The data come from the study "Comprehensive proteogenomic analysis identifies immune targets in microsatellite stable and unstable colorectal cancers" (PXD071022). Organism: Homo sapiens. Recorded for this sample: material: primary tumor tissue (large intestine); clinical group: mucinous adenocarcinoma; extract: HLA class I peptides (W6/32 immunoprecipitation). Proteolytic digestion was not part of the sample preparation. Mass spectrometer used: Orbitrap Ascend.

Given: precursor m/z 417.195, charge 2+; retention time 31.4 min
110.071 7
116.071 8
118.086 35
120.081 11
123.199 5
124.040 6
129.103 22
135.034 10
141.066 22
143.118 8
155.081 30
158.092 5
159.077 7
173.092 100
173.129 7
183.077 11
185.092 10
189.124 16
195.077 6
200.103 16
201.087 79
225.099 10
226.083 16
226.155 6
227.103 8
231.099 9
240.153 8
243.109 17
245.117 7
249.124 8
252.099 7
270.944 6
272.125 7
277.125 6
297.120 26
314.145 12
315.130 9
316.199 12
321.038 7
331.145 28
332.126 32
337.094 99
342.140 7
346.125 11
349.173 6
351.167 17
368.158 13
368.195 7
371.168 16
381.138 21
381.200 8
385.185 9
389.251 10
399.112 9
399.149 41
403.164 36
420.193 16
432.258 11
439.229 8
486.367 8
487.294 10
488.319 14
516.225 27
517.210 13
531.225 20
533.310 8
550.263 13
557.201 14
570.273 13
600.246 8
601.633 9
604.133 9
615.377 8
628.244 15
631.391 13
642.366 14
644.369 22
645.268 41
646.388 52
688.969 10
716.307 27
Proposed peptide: AEMAQNAV
How sure: 0.99
Mods: none
Chemical formula: C33H56N10O13S
Matched intensity: 34%
Bond coverage: 6 of 7
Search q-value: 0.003
Protein match: Catenin beta-1 (CTNNB1, P35222)
Protein positions: 478-485
Protein's organism: Homo sapiens
Neutral mass: 832.375 Da
Stretches of unproven order: A1-E2
Fragment ions:
118.086: y1+
173.092: a2+
183.077: b2-H2O+
189.124: y2+
201.087: b2+
314.145: internal AQN
331.145: internal MAQ
332.126: b3+
385.185: internal AQNA
403.164: b4+
531.225: b5+
628.244: b6-NH3+
645.268: b6+
716.307: b7+